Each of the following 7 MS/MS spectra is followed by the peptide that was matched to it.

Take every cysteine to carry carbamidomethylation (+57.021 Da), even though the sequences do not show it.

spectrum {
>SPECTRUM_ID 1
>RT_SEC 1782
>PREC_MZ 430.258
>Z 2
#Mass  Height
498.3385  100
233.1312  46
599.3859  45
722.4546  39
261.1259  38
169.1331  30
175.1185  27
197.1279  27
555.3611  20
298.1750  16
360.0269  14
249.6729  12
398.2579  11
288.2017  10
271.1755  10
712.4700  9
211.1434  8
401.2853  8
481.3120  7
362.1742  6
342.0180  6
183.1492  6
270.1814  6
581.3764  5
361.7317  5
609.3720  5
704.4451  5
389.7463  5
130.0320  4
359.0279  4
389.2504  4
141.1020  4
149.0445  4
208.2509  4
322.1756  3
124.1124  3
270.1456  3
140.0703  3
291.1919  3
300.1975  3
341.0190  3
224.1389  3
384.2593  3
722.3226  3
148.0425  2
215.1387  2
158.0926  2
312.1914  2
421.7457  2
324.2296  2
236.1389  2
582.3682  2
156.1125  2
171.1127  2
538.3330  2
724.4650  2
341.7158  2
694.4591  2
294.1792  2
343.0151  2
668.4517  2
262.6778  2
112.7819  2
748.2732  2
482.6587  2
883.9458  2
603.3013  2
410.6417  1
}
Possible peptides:
1. M[+15.9949]LTPIIR | very high, 99%
Modifications: oxidation on M1 | Intensity explained: 66% | Residues the ladder does not order: none
Marked peaks: 158.09 -> y1-NH3 | 175.12 -> y1 | 183.15 -> internal PI-CO | 197.13 -> b2-CH4SO | 211.14 -> internal PI | 215.14 -> internal LT | 233.13 -> a2 | 249.67 -> y4^2 | 261.13 -> b2 | 271.18 -> y2-NH3 | 288.20 -> y2 | 291.19 -> y5-H2O^2 | 294.18 -> internal LTP-H2O | 298.18 -> b3-CH4SO | 300.20 -> y5^2 | 312.19 -> internal LTP | 324.23 -> internal PII | 362.17 -> b3 | 384.26 -> y3-NH3 | 398.26 -> parent-CH4SO^2 | 401.29 -> y3 | 421.75 -> parent-NH3^2 | 481.31 -> y4-NH3 | 498.34 -> y4 | 581.38 -> y5-H2O | 599.39 -> y5 | 694.46 -> y6-H2O | 712.47 -> y6

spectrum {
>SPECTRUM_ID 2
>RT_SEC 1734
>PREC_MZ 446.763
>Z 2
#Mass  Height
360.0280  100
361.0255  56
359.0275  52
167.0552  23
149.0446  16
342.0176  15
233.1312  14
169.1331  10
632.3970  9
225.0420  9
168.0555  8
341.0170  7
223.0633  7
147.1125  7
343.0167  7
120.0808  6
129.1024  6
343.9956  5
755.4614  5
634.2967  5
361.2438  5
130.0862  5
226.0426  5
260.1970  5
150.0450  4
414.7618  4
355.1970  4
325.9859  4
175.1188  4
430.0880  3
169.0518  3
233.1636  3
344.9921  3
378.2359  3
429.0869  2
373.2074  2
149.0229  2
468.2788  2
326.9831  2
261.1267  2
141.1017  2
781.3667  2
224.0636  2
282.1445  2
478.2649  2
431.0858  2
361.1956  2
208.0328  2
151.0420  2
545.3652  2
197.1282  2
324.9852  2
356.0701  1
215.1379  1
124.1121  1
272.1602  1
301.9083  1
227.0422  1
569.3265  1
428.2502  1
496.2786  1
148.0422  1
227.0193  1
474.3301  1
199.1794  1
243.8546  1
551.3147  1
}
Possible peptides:
1. M[+15.9949]ISAITLK | high, 90%
Modifications: oxidation on M1 | Intensity explained: 15% | Residues the ladder does not order: M1-I2
Marked peaks: 129.10 -> y1-H2O | 130.09 -> y1-NH3 | 147.11 -> y1 | 197.13 -> b2-CH4SO | 233.13 -> a2 | 260.20 -> y2 | 261.13 -> b2 | 355.20 -> b4-CH4SO | 361.24 -> y3 | 414.76 -> parent-CH4SO^2 | 468.28 -> b5-CH4SO | 474.33 -> y4 | 545.37 -> y5 | 569.33 -> b6-CH4SO | 632.40 -> y6

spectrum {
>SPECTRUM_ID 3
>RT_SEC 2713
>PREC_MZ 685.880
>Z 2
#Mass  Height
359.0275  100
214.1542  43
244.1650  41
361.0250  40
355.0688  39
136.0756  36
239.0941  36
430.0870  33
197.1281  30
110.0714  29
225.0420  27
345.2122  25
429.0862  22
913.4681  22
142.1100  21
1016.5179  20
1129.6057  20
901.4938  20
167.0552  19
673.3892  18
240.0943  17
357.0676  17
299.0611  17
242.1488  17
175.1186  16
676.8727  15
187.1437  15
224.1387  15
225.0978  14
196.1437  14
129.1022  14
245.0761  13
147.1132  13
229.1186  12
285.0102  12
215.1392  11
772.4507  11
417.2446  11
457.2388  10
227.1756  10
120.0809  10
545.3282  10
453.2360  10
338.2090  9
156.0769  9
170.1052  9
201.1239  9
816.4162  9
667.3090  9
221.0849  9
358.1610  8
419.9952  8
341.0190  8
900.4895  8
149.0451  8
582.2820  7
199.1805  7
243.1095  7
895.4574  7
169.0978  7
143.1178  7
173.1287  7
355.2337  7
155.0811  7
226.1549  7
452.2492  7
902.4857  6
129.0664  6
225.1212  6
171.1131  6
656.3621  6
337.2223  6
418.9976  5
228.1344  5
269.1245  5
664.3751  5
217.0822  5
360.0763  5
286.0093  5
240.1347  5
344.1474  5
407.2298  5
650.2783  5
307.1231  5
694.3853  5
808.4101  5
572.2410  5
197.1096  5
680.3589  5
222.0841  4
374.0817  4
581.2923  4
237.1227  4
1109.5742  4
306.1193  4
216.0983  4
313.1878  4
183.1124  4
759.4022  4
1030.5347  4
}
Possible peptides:
1. QLLDEVQSITPK | very high, 99%
Modifications: none | Intensity explained: 31% | Residues the ladder does not order: Q1-L2
Marked peaks: 129.10 -> y1-H2O | 147.11 -> y1 | 214.15 -> a2 | 224.14 -> b2-H2O | 225.12 -> b2-NH3 | 226.15 -> y2-H2O | 242.15 -> b2 | 244.17 -> y2 | 337.22 -> b3-H2O | 338.21 -> b3-NH3 | 345.21 -> y3 | 355.23 -> b3 | 358.16 -> internal LDE | 452.25 -> b4-H2O | 453.24 -> b4-NH3 | 545.33 -> y5 | 581.29 -> b5-H2O | 582.28 -> b5-NH3 | 656.36 -> y6-NH3 | 673.39 -> y6 | 676.87 -> parent-H2O^2 | 680.36 -> b6-H2O | 772.45 -> y7 | 808.41 -> b7-H2O | 895.46 -> b8-H2O | 901.49 -> y8 | 913.47 -> b8 | 1016.52 -> y9 | 1109.57 -> b10-H2O | 1129.61 -> y10

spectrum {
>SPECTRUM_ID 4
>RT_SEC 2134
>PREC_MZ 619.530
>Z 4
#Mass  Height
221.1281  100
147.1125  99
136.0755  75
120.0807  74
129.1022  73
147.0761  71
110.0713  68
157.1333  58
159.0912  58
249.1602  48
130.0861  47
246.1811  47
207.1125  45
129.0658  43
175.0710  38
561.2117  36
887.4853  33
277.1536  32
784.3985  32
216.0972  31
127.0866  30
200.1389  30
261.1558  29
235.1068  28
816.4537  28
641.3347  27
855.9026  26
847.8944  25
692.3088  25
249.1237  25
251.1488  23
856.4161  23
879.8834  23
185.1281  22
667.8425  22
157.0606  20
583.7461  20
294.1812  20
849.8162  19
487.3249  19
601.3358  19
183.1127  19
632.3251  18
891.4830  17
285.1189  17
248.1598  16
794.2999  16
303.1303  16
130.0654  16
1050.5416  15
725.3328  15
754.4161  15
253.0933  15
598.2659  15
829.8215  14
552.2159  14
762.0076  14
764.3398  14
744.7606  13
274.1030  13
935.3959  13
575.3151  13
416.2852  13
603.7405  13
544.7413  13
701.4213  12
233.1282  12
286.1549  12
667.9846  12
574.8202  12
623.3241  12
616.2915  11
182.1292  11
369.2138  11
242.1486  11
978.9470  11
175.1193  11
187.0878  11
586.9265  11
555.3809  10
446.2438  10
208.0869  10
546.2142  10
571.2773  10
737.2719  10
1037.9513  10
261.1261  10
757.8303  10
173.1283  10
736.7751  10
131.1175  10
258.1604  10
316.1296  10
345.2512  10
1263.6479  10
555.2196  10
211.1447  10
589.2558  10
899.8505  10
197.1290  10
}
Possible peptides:
1. SSQVWEGHDM[+15.9949]DHYADDVAAVVK | very high, 99%
Modifications: oxidation on M10 | Intensity explained: 37% | Residues the ladder does not order: V4-E6, G7-D9, M10-H12, D16-V17
Marked peaks: 110.07 -> imm. H | 129.10 -> y1-H2O | 130.09 -> y1-NH3 | 136.08 -> imm. Y | 147.08 -> a2 | 147.11 -> y1 | 157.06 -> b2-H2O | 159.09 -> imm. W | 173.13 -> y3^2 | 175.07 -> b2 | 242.15 -> internal VAA | 246.18 -> y2 | 285.12 -> b3-H2O | 303.13 -> b3 | 345.25 -> y3 | 416.29 -> y4 | 487.32 -> y5 | 586.93 -> y16^3 | 701.42 -> y7 | 725.33 -> y13^2 | 816.45 -> y8 | 847.89 -> y16-CH4SO^2 | 879.88 -> y16^2 | 887.49 -> y9 | 935.40 -> y17-H2O^2 | 1050.54 -> y10

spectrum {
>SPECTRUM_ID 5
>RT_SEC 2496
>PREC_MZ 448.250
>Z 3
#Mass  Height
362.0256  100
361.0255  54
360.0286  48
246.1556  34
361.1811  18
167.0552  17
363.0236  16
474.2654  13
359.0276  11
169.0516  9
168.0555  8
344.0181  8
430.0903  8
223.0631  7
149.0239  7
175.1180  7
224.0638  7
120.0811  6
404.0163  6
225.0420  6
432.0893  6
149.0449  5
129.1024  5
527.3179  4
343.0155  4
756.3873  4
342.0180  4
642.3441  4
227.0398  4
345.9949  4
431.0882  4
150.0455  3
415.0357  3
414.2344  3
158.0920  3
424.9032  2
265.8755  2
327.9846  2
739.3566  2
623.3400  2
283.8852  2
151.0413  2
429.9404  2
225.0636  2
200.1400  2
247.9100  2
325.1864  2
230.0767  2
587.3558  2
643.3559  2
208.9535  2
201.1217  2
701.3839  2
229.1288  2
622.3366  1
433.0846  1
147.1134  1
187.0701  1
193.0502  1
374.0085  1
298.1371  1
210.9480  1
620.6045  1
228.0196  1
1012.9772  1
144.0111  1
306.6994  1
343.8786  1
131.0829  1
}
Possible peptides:
1. KVDALDNLLDAR | very high, 99%
Modifications: none | Intensity explained: 19% | Residues the ladder does not order: K1-A4
Marked peaks: 158.09 -> y1-NH3 | 175.12 -> y1 | 229.13 -> y2-NH3 | 246.16 -> y2 | 325.19 -> b3-H2O | 361.18 -> y3 | 414.23 -> b4 | 474.27 -> y4 | 527.32 -> b5 | 587.36 -> y5 | 642.34 -> b6 | 739.36 -> b7-NH3 | 756.39 -> b7

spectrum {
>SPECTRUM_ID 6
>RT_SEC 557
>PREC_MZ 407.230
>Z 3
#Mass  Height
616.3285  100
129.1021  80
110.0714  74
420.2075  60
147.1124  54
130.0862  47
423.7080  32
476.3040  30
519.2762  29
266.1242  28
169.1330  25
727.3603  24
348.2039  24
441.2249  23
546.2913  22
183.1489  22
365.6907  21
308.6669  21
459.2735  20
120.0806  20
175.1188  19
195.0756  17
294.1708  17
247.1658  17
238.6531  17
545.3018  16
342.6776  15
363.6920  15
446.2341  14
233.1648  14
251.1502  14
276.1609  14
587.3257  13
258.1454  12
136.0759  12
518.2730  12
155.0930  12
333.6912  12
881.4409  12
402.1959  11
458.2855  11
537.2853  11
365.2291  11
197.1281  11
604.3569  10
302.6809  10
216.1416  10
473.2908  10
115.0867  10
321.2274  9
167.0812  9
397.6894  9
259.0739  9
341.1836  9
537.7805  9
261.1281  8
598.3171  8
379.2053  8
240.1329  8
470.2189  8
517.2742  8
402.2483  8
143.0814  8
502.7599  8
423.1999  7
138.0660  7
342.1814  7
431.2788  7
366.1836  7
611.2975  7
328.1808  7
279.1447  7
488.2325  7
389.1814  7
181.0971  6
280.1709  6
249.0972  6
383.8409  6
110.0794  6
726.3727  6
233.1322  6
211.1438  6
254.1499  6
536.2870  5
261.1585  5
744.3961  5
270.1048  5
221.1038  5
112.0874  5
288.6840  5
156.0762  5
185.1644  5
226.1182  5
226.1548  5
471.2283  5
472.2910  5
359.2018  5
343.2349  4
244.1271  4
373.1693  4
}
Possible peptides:
1. KPLHQPVGSEK | very high, 99%
Modifications: none | Intensity explained: 64% | Residues the ladder does not order: G8-S9
Marked peaks: 110.07 -> imm. H | 129.10 -> y1-H2O | 130.09 -> y1-NH3 | 147.11 -> y1 | 169.13 -> internal PV-CO | 183.15 -> internal PL-CO | 197.13 -> internal PV | 211.14 -> internal PL | 226.12 -> internal QP | 226.15 -> b2 | 238.65 -> b4^2 | 244.13 -> internal VGS | 251.15 -> internal LH | 254.15 -> internal PVG | 258.15 -> y2-H2O | 266.12 -> internal HQ | 276.16 -> y2 | 294.17 -> b5-NH3^2 | 302.68 -> b5^2 | 308.67 -> y6^2 | 321.23 -> b3-H2O | 341.18 -> internal PVGS | 348.20 -> internal PLH | 363.69 -> y7-H2O^2 | 373.17 -> internal VGSE | 379.21 -> internal LHQ | 402.20 -> y4-H2O | 420.21 -> y4 | 441.22 -> y8^2 | 458.29 -> b4-H2O | 459.27 -> b4-NH3 | 476.30 -> b4 | 519.28 -> y5 | 537.29 -> b10^2 | 537.78 -> y10-NH3^2 | 546.29 -> y10^2 | 587.33 -> b5-NH3 | 598.32 -> y6-H2O | 604.36 -> b5 | 616.33 -> y6 | 726.37 -> y7-H2O | 727.36 -> y7-NH3 | 744.40 -> y7 | 881.44 -> y8

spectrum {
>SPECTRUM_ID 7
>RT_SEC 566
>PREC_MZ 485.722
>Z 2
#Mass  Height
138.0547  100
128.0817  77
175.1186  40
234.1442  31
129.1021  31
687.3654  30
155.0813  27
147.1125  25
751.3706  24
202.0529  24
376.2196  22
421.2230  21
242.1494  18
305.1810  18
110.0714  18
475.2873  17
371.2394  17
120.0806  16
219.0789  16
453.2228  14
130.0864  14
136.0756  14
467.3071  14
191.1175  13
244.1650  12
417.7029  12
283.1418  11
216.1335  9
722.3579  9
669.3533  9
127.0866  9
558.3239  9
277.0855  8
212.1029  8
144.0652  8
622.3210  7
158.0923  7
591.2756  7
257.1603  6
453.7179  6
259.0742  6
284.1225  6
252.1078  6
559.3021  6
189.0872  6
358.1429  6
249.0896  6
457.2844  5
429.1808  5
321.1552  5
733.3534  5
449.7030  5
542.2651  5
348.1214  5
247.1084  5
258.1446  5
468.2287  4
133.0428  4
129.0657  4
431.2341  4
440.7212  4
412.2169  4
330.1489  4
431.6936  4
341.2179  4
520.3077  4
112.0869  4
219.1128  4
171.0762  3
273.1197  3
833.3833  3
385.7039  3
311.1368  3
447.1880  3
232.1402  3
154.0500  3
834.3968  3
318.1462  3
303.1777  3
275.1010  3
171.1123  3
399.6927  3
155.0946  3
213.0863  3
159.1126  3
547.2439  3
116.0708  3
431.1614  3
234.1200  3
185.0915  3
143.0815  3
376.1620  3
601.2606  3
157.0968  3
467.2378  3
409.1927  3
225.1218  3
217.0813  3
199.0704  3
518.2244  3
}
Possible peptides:
1. M[+15.9949]TYQQAGR | high, 90%
Modifications: oxidation on M1 | Intensity explained: 10% | Residues the ladder does not order: M1-T2, Y3-Q4
Marked peaks: 112.09 -> imm. R-NH3 | 136.08 -> imm. Y | 158.09 -> y1-NH3 | 175.12 -> y1 | 185.09 -> b2-CH4SO | 232.14 -> y2 | 249.09 -> b2 | 303.18 -> y3 | 431.23 -> y4 | 542.27 -> y5-NH3 | 722.36 -> y6

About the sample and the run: The enzyme used for digestion was trypsin. Fragmentation by HCD; spectra measured on Q Exactive.